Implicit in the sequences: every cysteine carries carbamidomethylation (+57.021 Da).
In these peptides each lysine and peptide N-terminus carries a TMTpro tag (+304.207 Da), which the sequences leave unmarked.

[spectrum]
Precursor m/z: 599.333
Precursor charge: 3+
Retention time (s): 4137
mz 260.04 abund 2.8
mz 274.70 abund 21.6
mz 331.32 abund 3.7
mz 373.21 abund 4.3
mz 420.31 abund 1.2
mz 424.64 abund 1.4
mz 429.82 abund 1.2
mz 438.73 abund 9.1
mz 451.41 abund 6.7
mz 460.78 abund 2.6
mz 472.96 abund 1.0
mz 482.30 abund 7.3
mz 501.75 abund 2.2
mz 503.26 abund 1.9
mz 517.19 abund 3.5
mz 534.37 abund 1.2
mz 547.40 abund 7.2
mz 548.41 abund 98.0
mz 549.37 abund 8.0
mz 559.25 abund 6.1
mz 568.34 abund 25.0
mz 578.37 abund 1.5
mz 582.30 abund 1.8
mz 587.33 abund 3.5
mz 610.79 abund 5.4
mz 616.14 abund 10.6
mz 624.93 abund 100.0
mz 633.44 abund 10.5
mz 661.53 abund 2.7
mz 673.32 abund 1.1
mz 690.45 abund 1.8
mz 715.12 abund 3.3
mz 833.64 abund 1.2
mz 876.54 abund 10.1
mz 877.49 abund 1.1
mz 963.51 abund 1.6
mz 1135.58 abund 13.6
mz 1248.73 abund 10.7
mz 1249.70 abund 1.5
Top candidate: DGGVGWSGDLPK - fair; DGGVGWSGDIPK - speculative
The I/L forms fit the peaks equally well.
Precursor neutral mass: 1794.977 Da
Peak annotations (first sequence):
274.70: y2^2
331.32: y3^2
420.31: b1
438.73: b6^2
451.41: y1
460.78: y6^2
482.30: b7^2
501.75: b8-H2O^2
534.37: b3
548.41: y2
549.37: y2 iso1
559.25: b9-H2O^2
568.34: b9^2
616.14: b10-H2O^2
624.93: b10^2
633.44: b4
661.53: y3
690.45: b5
876.54: b6
877.49: b6 iso1
963.51: b7
1135.58: b9
1248.73: b10
1249.70: b10 iso1

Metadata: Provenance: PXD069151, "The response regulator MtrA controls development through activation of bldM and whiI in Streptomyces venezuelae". The specimen is from Streptomyces venezuelae. The study asks how the response regulator MtrA controls development in Streptomyces venezuelae, whose deletion mutant is bald on R2YE but sporulates on MYM agar. Wild-type and mtrA deletion strains were grown on MYM or R2YE (without glucose) agar and compared by TMT-multiplexed proteomics. Recorded for this sample: strain: NRRL B-65442; material: mycelium from agar colonies; time: 5 days; mixed channels: wild type and mtrA deletion, each on MYM agar and R2YE agar; genome: NZ_CP018074.1. Peptides were produced with trypsin as the protease. Acquisition details: instrument Orbitrap Eclipse, fragmentation CID. MS2 resolution: low (0.5 m/z tolerance).